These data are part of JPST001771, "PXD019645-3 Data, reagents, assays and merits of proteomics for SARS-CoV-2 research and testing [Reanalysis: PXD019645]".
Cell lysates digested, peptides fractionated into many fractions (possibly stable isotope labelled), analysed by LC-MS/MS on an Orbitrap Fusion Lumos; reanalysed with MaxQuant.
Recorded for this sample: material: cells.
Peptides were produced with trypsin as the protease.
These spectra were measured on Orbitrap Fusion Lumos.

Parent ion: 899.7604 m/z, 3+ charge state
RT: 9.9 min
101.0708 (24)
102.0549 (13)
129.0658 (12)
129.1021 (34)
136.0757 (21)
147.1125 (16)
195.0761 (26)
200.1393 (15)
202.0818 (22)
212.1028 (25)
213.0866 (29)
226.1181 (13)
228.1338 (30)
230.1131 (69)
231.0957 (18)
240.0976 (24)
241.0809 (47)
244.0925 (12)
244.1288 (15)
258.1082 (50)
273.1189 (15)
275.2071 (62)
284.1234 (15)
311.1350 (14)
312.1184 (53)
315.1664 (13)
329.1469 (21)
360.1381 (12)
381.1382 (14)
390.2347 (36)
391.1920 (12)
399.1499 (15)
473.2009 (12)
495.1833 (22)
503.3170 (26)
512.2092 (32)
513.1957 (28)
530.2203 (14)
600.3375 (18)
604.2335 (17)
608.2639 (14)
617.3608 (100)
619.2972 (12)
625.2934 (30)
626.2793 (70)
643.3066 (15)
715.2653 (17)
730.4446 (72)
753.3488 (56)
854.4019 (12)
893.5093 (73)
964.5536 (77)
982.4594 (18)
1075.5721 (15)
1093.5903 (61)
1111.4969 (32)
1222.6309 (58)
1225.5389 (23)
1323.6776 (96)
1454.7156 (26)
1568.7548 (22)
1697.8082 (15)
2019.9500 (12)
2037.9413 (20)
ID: QEASNLQTQENMTEEAYINLDKK
Probability: 99%
PTMs: none
Calculated monoisotopic mass: 2696.2599 Da
Matched intensity: 89%
Bond coverage: 18 of 22
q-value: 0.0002
Observed mass: 2696.259 Da
Fragment assignments: a1+ at 101.0708, E immonium at 102.0549, y1-H2O+ at 129.1021, Y immonium at 136.0757, y1+ at 147.1125, internal-NL-CO at 200.1393, internal-SN at 202.0818, internal-TE-H2O at 213.0866, internal-NL at 228.1338, a2+ at 230.1131, internal-TE at 231.0957, b2-H2O+ at 240.0976, b2-NH3+ at 241.0809, internal-EN at 244.0925, internal-DK at 244.1288, b2+ at 258.1082, internal-ASN at 273.1189, y2+ at 275.2071, b3-H2O+ at 311.1350, b3-NH3+ at 312.1184, internal-SNL at 315.1664, b3+ at 329.1469, internal-TEE at 360.1381, y3+ at 390.2347, b4-NH3+ at 399.1499, internal-TQEN at 473.2009, y4+ at 503.3170, b5-H2O+ at 512.2092, b5-NH3+ at 513.1957, b5+ at 530.2203, y5-NH3+ at 600.3375, y5+ at 617.3608, b6-H2O+ at 625.2934, b6-NH3+ at 626.2793, b6+ at 643.3066, y6+ at 730.4446, b7-H2O+ at 753.3488, b8-H2O+ at 854.4019, y7+ at 893.5093, y8+ at 964.5536, b9-H2O+ at 982.4594, y9-H2O+ at 1075.5721, y9+ at 1093.5903, b10-H2O+ at 1111.4969, y10+ at 1222.6309, b11-H2O+ at 1225.5389, y11+ at 1323.6776, y12+ at 1454.7156, y13+ at 1568.7548, y14+ at 1697.8082, y17-NH3+ at 2037.9413